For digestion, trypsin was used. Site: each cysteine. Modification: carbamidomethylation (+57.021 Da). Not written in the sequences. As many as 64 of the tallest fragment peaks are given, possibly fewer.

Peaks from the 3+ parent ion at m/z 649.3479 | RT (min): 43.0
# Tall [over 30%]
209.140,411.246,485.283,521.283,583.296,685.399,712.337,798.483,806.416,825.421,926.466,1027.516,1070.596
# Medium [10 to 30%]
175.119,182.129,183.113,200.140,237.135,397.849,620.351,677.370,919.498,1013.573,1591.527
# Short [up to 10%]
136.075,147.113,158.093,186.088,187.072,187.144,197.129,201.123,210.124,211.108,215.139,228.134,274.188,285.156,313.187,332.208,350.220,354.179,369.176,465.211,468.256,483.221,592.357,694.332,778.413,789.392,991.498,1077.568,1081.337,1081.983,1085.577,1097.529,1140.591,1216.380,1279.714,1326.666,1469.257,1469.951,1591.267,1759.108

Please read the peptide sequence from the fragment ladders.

With m/z 649.3479 and charge 3+, the precursor has a neutral mass of 1945.022 Da.

The y-ion series, read from the C-terminus, with a start of 19.018 (water plus a proton):
y1 175.119: +156.101 = R
y2 274.188: +99.069 = V
y3 411.246: +137.058 = H
y5 583.296: +172.050 = a gap consistent with D + G
y6 712.337: +129.041 = E
y7 825.421: +113.084 = L/I
y8 926.466: +101.045 = T
y9 1027.516: +101.050 = T
y10 1140.591: +113.075 = L/I
y(n) 1326.666: +186.075 = a gap consistent with W, or A + D, or E + G
Mass difference, last y ion to MH+: 619.36 = residues left unassigned

The b ladder begins at 1.007 (a proton) and is read from the N-terminus:
b2 237.135: +236.128 = a gap consistent with H + V
b3 350.220: +113.085 = L/I
b5 521.283: +171.063 = a gap consistent with G + N
b6 620.351: +99.068 = V
b7 677.370: +57.019 = G
b8 806.416: +129.046 = E
b9 919.498: +113.082 = L/I

Partial sequence: [gap 236.128]L[gap 171.063]VGELTTLE[gap 172.050]HVR. Leu and Ile weigh the same, so both are written L.

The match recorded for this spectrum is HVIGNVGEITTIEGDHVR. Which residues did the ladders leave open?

236.128 = HV (calculated 236.127)
171.063 = GN (calculated 171.064)
172.050 = GD (calculated 172.048)
Peptide mass: 1945.002 Da (calculated).

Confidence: 90%
Peak labels: y(1)-NH3 at 158.093, y(1) at 175.119, internal GE at 187.072, internal IT-CO at 187.144, internal IT-H2O at 197.129, a(2) at 209.140, internal IT at 215.139, b(2) at 237.135, y(2) at 274.188, internal IGN at 285.156, b(3)-H2O at 332.208, b(3) at 350.220, y(3) at 411.246, b(5) at 521.283, y(5) at 583.296, a(6) at 592.357, b(6) at 620.351, b(7) at 677.370, y(6)-H2O at 694.332, y(6) at 712.337, b(8)-NH3 at 789.392, b(8) at 806.416, y(7) at 825.421, b(9) at 919.498, y(8) at 926.466, y(9) at 1027.516, y(10) at 1140.591, y(12) at 1326.666